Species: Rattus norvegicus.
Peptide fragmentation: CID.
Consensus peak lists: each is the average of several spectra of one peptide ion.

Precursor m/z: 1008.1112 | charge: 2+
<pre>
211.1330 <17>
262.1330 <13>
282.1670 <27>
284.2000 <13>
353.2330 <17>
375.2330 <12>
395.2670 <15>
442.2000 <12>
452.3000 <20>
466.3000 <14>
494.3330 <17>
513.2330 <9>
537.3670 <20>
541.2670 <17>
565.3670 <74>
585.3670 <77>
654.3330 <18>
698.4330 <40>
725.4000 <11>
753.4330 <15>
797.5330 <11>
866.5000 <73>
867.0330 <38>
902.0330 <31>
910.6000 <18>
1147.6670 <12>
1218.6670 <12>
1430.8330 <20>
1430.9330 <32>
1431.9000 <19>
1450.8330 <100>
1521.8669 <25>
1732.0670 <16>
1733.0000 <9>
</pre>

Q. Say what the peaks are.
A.
- y2, 262.1330
- b3, 284.2000
- y3, 375.2330
- b5, 494.3330
- a6, 537.3670
- int(PDTQV), 541.2670
- b6, 565.3670
- y5, 585.3670
- int(PDTQVL), 654.3330
- y6, 698.4330
- y7, 797.5330
- y16^2+, 866.5000
- y17^2+, 902.0330
- y8, 910.6000
- b12, 1218.6670
- b14, 1430.8330
- y13, 1450.8330
- y14, 1521.8669
- y16, 1732.0670

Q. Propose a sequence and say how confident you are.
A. LVAPLAPDTQVLVIPLLDK
Confidence in the match: confident, 99%

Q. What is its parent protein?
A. cGMP-dependent 3',5'-cyclic phosphodiesterase (Pde2a, Q01062), residues 126 to 144.

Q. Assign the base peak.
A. The ion observed at m/z 1450.8330 is y13. It represents the last 13 residues (PDTQVLVIPLLDK), charge 1+.